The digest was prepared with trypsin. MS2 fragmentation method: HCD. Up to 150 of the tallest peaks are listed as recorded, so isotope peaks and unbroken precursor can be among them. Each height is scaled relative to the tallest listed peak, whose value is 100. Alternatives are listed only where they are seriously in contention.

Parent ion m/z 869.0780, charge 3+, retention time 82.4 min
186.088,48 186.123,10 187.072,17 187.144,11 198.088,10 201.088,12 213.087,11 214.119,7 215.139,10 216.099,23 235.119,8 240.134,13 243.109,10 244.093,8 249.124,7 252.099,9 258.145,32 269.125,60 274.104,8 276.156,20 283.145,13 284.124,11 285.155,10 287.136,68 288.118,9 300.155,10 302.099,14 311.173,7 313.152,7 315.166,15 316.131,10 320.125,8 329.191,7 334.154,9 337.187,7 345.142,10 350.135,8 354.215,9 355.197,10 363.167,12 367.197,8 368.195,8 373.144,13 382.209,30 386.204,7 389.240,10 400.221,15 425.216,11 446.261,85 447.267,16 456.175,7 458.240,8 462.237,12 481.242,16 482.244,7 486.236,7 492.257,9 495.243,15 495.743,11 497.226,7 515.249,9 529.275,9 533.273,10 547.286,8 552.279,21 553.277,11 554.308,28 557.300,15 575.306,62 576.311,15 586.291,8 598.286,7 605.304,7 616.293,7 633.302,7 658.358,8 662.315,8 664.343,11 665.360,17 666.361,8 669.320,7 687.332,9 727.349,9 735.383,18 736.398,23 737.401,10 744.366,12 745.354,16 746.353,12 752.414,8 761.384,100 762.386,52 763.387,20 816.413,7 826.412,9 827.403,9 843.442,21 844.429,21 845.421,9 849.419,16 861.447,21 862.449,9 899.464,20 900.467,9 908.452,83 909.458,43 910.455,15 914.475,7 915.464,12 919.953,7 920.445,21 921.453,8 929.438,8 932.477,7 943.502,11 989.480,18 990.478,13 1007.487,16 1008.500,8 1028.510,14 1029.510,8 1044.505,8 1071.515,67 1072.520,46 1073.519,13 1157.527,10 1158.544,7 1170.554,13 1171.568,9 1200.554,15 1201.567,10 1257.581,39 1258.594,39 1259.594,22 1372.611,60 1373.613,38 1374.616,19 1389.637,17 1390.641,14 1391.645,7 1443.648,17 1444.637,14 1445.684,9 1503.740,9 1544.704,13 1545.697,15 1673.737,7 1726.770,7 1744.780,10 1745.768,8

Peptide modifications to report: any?
No modifications to list.

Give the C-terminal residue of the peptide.
Lysine (K)

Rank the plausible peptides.
ANTIFTNVAETADGEYFWEGLEK - secure, 99%

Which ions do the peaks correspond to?
b2 186.088
internal NV-CO 186.123
internal AD 187.072
internal TI-CO 187.144
internal NT-H2O 198.088
internal AE 201.088
internal NV 214.119
internal TI 215.139
internal NT 216.099
internal ADG 244.093
internal FT 249.124
y2-H2O 258.145
b3-H2O 269.125
y2 276.156
internal NVA 285.155
b3 287.136
internal TAD 288.118
internal VAE 300.155
internal DGE 302.099
internal TNV 315.166
internal WE 316.131
internal FW 334.154
internal TADG 345.142
internal GEY 350.135
internal FTN 363.167
b4-H2O 382.209
internal TNVA 386.204
y3 389.240
b4 400.221
y4 446.261
y4 13C 447.267
internal FTNV 462.237
internal WEGL 486.236
b5-H2O 529.275
b5 547.286
y5-H2O 557.300
y5 575.306
y5 13C 576.311
b7-H2O 744.366
b7-NH3 745.354
b7-NH3 13C 746.353
y6 761.384
y6 13C 762.386
y6 13C2 763.387
b8-H2O 843.442
b8-NH3 844.429
b8 861.447
b8 13C 862.449
y7 908.452
y7 13C 909.458
y7 13C2 910.455
b9-H2O 914.475
b9-NH3 915.464
b9 932.477
b10-NH3 1044.505
y8 1071.515
y8 13C 1072.520
y8 13C2 1073.519
y9 1200.554
y9 13C 1201.567
y10 1257.581
y22-H2O++ 1258.594
y11 1372.611
y11 13C 1373.613
y11 13C2 1374.616
y12 1443.648
y13 1544.704
y13 13C 1545.697
y14 1673.737
y15-H2O 1726.770
y15 1744.780
y15 13C 1745.768

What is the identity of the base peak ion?
m/z 761.384 is assigned as y6, that is, the last 6 residues (WEGLEK), charge 1+.

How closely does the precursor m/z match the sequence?
Theory gives m/z 869.0746; the error is then +3.9 ppm.

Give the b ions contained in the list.
b2, b3, b4, b5, b8 and b9.